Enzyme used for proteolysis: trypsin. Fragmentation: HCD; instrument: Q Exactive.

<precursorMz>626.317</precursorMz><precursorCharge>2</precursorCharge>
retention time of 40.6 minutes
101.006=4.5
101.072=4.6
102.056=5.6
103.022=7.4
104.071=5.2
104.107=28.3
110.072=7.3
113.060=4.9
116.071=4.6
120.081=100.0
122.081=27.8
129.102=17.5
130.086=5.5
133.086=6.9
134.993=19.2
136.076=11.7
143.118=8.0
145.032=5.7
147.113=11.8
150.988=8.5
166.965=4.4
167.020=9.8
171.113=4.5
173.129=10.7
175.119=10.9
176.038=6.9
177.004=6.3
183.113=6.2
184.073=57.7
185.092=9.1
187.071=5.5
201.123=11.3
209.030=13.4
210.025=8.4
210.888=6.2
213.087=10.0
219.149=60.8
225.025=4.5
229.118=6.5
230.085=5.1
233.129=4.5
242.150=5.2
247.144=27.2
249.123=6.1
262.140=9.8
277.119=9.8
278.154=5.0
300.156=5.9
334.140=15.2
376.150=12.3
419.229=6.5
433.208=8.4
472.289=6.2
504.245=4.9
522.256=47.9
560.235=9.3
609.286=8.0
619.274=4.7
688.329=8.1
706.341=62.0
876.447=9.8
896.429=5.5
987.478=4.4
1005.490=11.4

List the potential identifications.
  VFEGIPSPYDK - very high, 99%

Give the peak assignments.
120.081 = imm. F | 706.341 = y6 | 219.149 = a2 | 522.256 = y4 | 247.144 = b2 | 129.102 = y1-H2O | 334.140 = internal FEG | 376.150 = internal PYD | 147.113 = y1 | 136.076 = imm. Y | 1005.490 = y9 | 277.119 = internal FE | 876.447 = y8 | 262.140 = y2 | 560.235 = internal PSPYD | 185.092 = internal PS | 433.208 = b4 | 688.329 = y6-H2O | 609.286 = y5 | 143.118 = internal GI-CO | 249.123 = internal FE-CO | 300.156 = internal EGI | 102.056 = imm. E | 130.086 = y1-NH3 | 187.071 = internal EG | 504.245 = y4-H2O | 171.113 = internal GI | 987.478 = y9-H2O

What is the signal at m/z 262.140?
The peak at m/z 262.140 is assigned to y2, which represents the last 2 residues (DK), charge 1+.